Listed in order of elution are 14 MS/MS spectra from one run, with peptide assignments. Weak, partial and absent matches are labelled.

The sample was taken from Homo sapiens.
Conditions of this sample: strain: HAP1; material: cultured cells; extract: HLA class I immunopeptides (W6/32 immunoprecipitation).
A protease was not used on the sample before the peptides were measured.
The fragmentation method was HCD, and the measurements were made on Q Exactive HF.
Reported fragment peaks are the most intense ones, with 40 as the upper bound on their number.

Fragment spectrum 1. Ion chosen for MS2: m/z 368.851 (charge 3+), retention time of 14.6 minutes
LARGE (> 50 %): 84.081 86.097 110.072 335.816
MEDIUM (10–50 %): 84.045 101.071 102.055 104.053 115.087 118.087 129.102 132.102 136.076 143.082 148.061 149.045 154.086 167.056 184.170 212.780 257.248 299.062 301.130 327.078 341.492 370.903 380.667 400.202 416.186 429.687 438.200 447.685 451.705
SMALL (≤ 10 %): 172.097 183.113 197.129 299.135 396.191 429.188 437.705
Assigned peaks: immonium L/I = 86.10, immonium H = 110.07, immonium Q-NH3 = 84.05, a2 = 115.09, immonium Q = 101.07, y1 = 132.10, immonium Y = 136.08, b8^2 = 451.71, b2 = 143.08, y7^2 = 400.20, internal AYHG = 429.19
Leading candidate: AAYHGHHQAL
Estimated confidence: 0.90
Modified residues: none
Calculated monoisotopic mass: 1103.5261 Da
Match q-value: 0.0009
Taxon: Homo sapiens
Observed mass: 1103.531 Da

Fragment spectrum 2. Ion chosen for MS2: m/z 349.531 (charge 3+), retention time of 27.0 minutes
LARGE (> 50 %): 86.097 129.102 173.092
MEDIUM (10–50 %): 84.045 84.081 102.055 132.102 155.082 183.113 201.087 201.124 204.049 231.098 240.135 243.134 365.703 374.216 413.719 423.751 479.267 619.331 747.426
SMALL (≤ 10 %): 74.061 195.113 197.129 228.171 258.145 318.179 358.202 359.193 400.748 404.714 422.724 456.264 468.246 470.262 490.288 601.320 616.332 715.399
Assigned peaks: immonium L/I = 86.10, a2 = 173.09, immonium E = 102.06, y1 = 132.10, b2 = 201.09, y8-H2O^2 = 479.27, immonium K-NH3 = 84.08, y6^2 = 374.22, y2-H2O = 243.13, internal KE-H2O = 240.14, y7^2 = 423.75, y5 = 619.33, y6 = 747.43, immonium E-H2O = 84.05, internal TE = 231.10, y6-NH3^2 = 365.70, immonium T = 74.06, internal VK = 228.17, internal KE = 258.15, y5-H2O = 601.32, y4 = 490.29, internal EKT = 359.19
Leading candidate: AEVKEKTEL
Estimated confidence: 0.99
Modified residues: none
Calculated monoisotopic mass: 1045.5655 Da
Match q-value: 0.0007
Taxon: Homo sapiens
Observed mass: 1045.571 Da

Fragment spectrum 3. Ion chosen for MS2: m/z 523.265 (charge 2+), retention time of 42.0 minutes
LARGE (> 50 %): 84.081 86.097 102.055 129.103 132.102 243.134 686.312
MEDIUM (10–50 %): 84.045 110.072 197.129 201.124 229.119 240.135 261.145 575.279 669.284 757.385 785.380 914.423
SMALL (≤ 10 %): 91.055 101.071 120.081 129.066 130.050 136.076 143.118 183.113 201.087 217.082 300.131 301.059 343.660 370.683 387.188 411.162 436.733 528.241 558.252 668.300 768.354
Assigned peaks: y2-H2O = 243.13, immonium L/I = 86.10, immonium E = 102.06, y1 = 132.10, b7 = 686.31, immonium K-NH3 = 84.08, immonium E-H2O = 84.05, b8 = 785.38, internal VE = 229.12, b2-H2O = 240.14, b9 = 914.42, b7-NH3 = 669.28, internal VE-CO = 201.12, a8 = 757.39, y2 = 261.15, b7-H2O = 668.30, b3 = 387.19, b8-NH3 = 768.35, immonium Q = 101.07, b7^2 = 343.66, internal GGGQ = 300.13, b6 = 558.25
Leading candidate: KEEGGGQVEL
Estimated confidence: 0.99
Modified residues: none
Calculated monoisotopic mass: 1044.5088 Da
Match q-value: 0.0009
Taxon: Homo sapiens
Observed mass: 1044.515 Da

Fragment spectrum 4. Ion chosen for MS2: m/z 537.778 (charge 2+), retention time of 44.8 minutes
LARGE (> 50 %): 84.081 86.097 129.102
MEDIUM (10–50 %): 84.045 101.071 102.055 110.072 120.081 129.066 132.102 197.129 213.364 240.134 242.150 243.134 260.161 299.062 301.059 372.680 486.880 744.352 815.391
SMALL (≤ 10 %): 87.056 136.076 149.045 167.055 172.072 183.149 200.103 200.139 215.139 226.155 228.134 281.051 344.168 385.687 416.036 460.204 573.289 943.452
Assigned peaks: immonium L/I = 86.10, immonium K-NH3 = 84.08, immonium Q = 101.07, y1 = 132.10, y2-NH3 = 243.13, immonium E-H2O = 84.05, y2-H2O = 242.15, b7 = 744.35, b8 = 815.39, y2 = 260.16, immonium E = 102.06, b7^2 = 372.68, b2-H2O = 240.13, immonium N = 87.06, b6^2 = 344.17, b9 = 943.45, b5 = 573.29, b4 = 460.20
Leading candidate: KESDLNGAQI
Estimated confidence: 0.99
Modified residues: none
Calculated monoisotopic mass: 1073.5353 Da
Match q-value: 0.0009
Taxon: Homo sapiens
Observed mass: 1073.541 Da

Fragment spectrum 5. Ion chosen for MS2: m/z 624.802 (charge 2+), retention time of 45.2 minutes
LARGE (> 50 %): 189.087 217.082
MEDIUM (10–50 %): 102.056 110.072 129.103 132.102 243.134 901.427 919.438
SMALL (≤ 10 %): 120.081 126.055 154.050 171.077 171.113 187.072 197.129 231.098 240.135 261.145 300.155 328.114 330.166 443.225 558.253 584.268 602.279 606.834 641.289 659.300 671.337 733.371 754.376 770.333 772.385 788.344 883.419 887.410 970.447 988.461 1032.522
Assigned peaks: b2 = 217.08, a2 = 189.09, y1 = 132.10, y2-H2O = 243.13, immonium E = 102.06, y8 = 919.44, y8-H2O = 901.43, b7 = 772.39, y9 = 1032.52, b3 = 330.17, y6 = 733.37, internal GE = 187.07, internal TE = 231.10, b8 = 887.41, b9 = 988.46, b7-H2O = 754.38, y2 = 261.15, b9-H2O = 970.45, internal EIG = 300.16, internal IG = 171.11, internal GEKQ = 443.23
Leading candidate: SEIGEKQDTEL
Estimated confidence: 0.99
Modified residues: none
Calculated monoisotopic mass: 1247.5881 Da
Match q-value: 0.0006
Taxon: Homo sapiens
Observed mass: 1247.589 Da

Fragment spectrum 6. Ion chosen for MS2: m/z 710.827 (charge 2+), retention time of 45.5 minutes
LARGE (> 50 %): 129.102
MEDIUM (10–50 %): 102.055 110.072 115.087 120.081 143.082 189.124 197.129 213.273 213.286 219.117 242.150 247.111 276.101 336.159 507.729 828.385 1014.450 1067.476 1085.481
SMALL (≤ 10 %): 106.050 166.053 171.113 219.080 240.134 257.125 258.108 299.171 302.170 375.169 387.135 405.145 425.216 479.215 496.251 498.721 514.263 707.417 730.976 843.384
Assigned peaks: y2 = 189.12, b13 = 1085.48, b3 = 242.15, b2 = 143.08, y3 = 336.16, internal GAM(ox) = 276.10, a2 = 115.09, b13-H2O = 1067.48, b10 = 828.39, b12 = 1014.45, immonium E = 102.06, b7 = 514.26, b4 = 299.17, internal AGE = 258.11, internal EGAM(ox) = 405.15, b7-H2O = 496.25, b6-H2O = 425.22, y2-H2O = 171.11, internal GAM(ox)V = 375.17, y9-CH4SO = 843.38
Leading candidate: AAVGGSAGEQEGAM(ox)VA
Estimated confidence: 0.99
Modified residues: oxidation on M14
Calculated monoisotopic mass: 1419.6300 Da
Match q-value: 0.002
Taxon: Homo sapiens
Observed mass: 1419.639 Da

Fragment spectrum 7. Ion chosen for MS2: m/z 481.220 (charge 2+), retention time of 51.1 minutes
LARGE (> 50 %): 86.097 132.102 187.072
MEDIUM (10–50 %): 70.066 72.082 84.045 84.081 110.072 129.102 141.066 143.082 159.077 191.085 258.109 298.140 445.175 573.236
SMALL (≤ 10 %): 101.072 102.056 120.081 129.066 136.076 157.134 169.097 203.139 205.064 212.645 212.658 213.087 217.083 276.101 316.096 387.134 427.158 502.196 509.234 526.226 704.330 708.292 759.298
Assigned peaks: b2 = 187.07, immonium L/I = 86.10, y1 = 132.10, a2 = 159.08, immonium P = 70.07, b3 = 258.11, internal PAEM(ox)GA = 573.24, internal EAP = 298.14, immonium E-H2O = 84.05, internal PAEM(ox) = 445.18, immonium E = 102.06, internal AP = 169.10, y7 = 704.33, internal M(ox)G = 205.06, internal M(ox)GA = 276.10, internal PAEM(ox)G = 502.20, y2 = 203.14, internal GA-CO = 101.07, b8 = 759.30, internal GA = 129.07
Leading candidate: GEAPAEM(ox)GAL
Estimated confidence: 0.90
Modified residues: oxidation on M7
Calculated monoisotopic mass: 960.4222 Da
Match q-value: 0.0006
Taxon: Homo sapiens
Observed mass: 960.425 Da

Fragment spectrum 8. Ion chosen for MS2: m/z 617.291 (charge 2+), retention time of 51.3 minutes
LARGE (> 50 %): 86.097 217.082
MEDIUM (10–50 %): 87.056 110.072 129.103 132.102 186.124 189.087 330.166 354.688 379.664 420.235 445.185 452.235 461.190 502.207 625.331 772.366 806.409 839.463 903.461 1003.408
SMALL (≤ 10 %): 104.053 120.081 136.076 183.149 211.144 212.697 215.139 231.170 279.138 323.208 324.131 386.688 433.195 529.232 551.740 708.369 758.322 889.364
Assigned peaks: immonium L/I = 86.10, b9^2 = 502.21, b9 = 1003.41, b4 = 461.19, immonium H = 110.07, immonium N = 87.06, y1 = 132.10, b7^2 = 379.66, b8^2 = 445.19, b8 = 889.36, a4 = 433.20, b7 = 758.32, immonium M = 104.05, y2 = 231.17, b10^2 = 551.74, b3 = 324.13
Leading candidate: GEHHPEAMNVL
Estimated confidence: 0.99
Modified residues: none
Calculated monoisotopic mass: 1232.5608 Da
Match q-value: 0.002
Taxon: Homo sapiens
Observed mass: 1232.567 Da

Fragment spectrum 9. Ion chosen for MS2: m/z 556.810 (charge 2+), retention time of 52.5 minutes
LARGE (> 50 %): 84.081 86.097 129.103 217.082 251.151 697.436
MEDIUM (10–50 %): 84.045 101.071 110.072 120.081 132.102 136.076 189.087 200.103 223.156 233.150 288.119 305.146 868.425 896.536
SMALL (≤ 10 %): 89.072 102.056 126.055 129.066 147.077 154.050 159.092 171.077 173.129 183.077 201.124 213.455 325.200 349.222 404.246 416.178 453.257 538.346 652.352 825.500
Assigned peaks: y6 = 697.44, b2 = 217.08, immonium L/I = 86.10, a2 = 189.09, b3 = 288.12, immonium Q = 101.07, internal AQ = 200.10, immonium E-H2O = 84.05, y1 = 132.10, y8 = 896.54, b8 = 868.43, y6^2 = 349.22, y7 = 825.50, immonium E = 102.06, internal QPAR = 453.26, internal PAR = 325.20, b4 = 416.18
Leading candidate: SEAQPARQIL
Estimated confidence: 0.99
Modified residues: none
Calculated monoisotopic mass: 1111.5986 Da
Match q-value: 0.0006
Taxon: Homo sapiens
Observed mass: 1111.605 Da

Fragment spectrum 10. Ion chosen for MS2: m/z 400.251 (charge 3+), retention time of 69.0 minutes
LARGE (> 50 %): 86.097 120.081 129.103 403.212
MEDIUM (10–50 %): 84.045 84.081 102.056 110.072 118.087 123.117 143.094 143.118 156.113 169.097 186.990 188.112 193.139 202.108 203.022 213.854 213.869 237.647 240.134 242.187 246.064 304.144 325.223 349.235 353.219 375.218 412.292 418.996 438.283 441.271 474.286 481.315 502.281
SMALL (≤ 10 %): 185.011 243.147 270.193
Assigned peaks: immonium L/I = 86.10, b3 = 403.21, immonium K-NH3 = 84.08, b3^2 = 202.11, b4 = 502.28, internal PAA = 240.13, a3 = 375.22, internal PAAL = 353.22, b2 = 304.14, y7^2 = 349.24, b4-CH4SO = 438.28, y1 = 118.09, internal ALKV = 412.29, internal PAALK = 481.32, a4 = 474.29
Leading candidate: RM(ox)VVPAALKVV
Estimated confidence: 0.90
Modified residues: oxidation on M2
Calculated monoisotopic mass: 1197.7267 Da
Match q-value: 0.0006
Observed mass: 1197.731 Da

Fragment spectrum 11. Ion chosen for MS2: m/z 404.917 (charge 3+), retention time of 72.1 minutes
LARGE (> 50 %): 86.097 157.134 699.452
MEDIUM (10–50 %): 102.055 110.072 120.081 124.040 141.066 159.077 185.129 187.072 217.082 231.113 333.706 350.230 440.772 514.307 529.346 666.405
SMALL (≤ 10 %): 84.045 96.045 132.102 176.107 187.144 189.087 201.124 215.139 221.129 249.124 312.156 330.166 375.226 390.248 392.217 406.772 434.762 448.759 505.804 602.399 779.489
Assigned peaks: immonium L/I = 86.10, a2 = 157.13, y6 = 699.45, y6^2 = 350.23, b2 = 185.13, y5 = 602.40, y7^2 = 406.77, internal LTD = 330.17, y9-H2O^2 = 505.80, internal LTD-H2O = 312.16
Leading candidate: ALTDIPSLRKV
Estimated confidence: 0.90
Modified residues: none
Calculated monoisotopic mass: 1211.7238 Da
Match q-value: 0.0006
Taxon: Homo sapiens
Observed mass: 1211.729 Da

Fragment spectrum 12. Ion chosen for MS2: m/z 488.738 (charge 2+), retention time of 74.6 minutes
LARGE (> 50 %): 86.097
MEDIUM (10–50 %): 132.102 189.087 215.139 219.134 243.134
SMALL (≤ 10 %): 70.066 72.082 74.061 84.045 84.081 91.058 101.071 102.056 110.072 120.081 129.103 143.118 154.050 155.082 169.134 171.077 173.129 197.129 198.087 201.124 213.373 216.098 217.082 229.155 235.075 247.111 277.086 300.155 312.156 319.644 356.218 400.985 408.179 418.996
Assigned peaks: immonium L/I = 86.10, y1 = 132.10, y2-H2O = 243.13, a2 = 189.09, immonium P = 70.07, immonium V = 72.08, b2 = 217.08, immonium E = 102.06, immonium E-H2O = 84.05, internal PV = 197.13, y3 = 408.18, internal GP = 155.08, internal VM(ox) = 247.11, internal PV-CO = 169.13, internal M(ox)E = 277.09
Leading candidate: SEGPVVM(ox)EL
Estimated confidence: 0.45
Close rivals: another sequence or form (0.55)
Observed mass: 975.461 Da

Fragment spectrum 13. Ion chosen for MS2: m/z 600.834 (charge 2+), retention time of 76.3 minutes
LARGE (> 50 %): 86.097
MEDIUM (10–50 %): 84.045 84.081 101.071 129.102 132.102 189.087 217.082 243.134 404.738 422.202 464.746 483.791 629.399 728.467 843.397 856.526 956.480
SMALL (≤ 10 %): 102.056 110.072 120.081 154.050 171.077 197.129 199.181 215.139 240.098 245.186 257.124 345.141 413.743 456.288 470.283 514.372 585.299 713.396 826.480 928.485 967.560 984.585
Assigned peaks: immonium L/I = 86.10, a2 = 189.09, immonium Q = 101.07, b2 = 217.08, b7 = 843.40, b8 = 956.48, b7^2 = 422.20, y6 = 728.47, y5 = 629.40, y1 = 132.10, y7 = 856.53, y8-H2O^2 = 483.79, immonium E-H2O = 84.05, y2 = 245.19, y8 = 984.59, a8 = 928.49, b3 = 345.14, immonium E = 102.06, internal QQ = 257.12, y4 = 514.37, y8-NH3 = 967.56
Leading candidate: SEQQVDRIIL
Estimated confidence: 0.99
Modified residues: none
Calculated monoisotopic mass: 1199.6510 Da
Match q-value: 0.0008
Taxon: Homo sapiens
Observed mass: 1199.653 Da

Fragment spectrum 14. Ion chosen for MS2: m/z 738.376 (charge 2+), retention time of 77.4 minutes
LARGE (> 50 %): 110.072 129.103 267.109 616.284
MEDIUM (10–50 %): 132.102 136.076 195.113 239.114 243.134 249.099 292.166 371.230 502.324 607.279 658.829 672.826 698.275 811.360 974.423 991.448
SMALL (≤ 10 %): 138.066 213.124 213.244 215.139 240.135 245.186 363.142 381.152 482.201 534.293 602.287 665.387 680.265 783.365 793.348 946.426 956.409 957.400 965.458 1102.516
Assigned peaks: immonium H = 110.07, b10^2 = 616.28, b2 = 267.11, b8 = 974.42, b7 = 811.36, b11^2 = 672.83, b10-H2O^2 = 607.28, immonium Y = 136.08, b6 = 698.28, y4 = 502.32, internal YK = 292.17, a2 = 239.11, internal KEL = 371.23, b2-H2O = 249.10, y1 = 132.10, internal EL = 243.13, internal ELYK = 534.29, b3-H2O = 363.14, internal EL-CO = 215.14, a8 = 946.43, y2 = 245.19, b9 = 1102.52, a7 = 783.37, b8-H2O = 956.41, y5 = 665.39, b6-H2O = 680.27, b8-NH3 = 957.40, b3 = 381.15, b4 = 482.20, b7-H2O = 793.35
Leading candidate: HENTSELYKELL
Estimated confidence: 0.99
Modified residues: none
Calculated monoisotopic mass: 1474.7304 Da
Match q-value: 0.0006
Taxon: Homo sapiens
Observed mass: 1474.737 Da